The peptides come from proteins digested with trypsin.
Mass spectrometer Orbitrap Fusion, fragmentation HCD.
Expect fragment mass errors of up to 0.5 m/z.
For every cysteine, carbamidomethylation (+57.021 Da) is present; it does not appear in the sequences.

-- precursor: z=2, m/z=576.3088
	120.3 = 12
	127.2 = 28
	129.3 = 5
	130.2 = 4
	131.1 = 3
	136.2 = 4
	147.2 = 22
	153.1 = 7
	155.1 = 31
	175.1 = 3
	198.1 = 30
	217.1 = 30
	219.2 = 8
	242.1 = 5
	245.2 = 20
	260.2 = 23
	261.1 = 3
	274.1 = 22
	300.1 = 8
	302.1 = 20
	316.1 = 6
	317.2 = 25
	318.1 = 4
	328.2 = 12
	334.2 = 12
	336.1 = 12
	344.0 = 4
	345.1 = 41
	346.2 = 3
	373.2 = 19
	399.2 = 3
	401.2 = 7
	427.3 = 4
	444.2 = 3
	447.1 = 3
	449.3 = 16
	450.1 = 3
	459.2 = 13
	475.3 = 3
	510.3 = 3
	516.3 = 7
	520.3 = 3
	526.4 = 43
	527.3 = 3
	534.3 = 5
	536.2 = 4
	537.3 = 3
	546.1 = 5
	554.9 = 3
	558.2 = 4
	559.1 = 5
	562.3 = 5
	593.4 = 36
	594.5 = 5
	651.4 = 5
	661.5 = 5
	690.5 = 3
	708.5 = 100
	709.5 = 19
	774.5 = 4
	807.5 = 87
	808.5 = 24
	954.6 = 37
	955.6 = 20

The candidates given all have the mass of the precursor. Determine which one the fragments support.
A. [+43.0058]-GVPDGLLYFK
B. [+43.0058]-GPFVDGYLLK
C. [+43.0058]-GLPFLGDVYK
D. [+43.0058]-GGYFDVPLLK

Candidate B. Tally of matched b and y ions: 2 for A, 13 for B, 2 for C and 4 for D.

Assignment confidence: strong, 85%
Peak assignments: 708.5 = y6 | 807.5 = y7 | 526.4 = y9 2+ | 345.1 = b3 | 954.6 = y8 | 593.4 = y5 | 198.1 = b2 | 317.2 = a3 | 808.5 = y7 isotope | 260.2 = y2 | 147.2 = y1 | 955.6 = y8 isotope | 709.5 = y6 isotope | 373.2 = y3 | 120.3 = immonium F | 242.1 = y2-H2O | 594.5 = y5 isotope | 536.2 = y4 | 136.2 = immonium Y | 444.2 = b4 | 690.5 = y6-H2O